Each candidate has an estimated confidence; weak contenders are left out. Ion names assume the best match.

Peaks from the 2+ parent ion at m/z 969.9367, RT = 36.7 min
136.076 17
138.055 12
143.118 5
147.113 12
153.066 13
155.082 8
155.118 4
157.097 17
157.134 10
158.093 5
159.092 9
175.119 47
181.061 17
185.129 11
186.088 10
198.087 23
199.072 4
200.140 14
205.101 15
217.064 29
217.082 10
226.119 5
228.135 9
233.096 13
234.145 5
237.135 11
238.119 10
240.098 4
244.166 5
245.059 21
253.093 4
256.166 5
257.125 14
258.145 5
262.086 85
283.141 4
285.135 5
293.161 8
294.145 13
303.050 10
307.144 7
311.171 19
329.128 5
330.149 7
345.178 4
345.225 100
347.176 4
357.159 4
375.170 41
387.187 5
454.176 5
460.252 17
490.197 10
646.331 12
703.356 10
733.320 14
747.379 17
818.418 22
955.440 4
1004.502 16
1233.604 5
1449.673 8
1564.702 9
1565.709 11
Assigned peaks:
y_1 175.119
y_3 345.225
y_4 460.252
y_5 646.331
y_6 747.379
y_7 818.418
y_8 1004.502
y_10 1233.604
y_12 1449.673
y_13 1564.702
b_2 262.086
b_3 375.170
b_4 490.197
y_1-NH3 158.093
b_2-CH4SO 198.087
b_2-NH3 245.059
b_3-CH4SO 311.171
b_3-H2O 357.159
a_3 347.176
DT-H2O internal 199.072
NI-CO internal 200.140
DT internal 217.082
NI internal 228.135
immonium W 159.092
y_13 isotope 1565.709
Best match: M[+15.9949]NIDTDTQWATWDGIR
Est. probability: 99%
Formula: C83H123N23O29S | Error: +0.6 ppm | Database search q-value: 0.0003 | Source protein: Fructose-bisphosphate aldolase (fbaA, A0A191W1B9) | Protein positions: 285-300 | Precursor neutral mass: 1937.859 Da

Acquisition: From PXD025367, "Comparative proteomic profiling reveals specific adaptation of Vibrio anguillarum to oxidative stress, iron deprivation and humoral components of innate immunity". Sampled organism(s): Vibrio anguillarum. enzyme=trypsin. How were the spectra acquired? On Q Exactive, using HCD.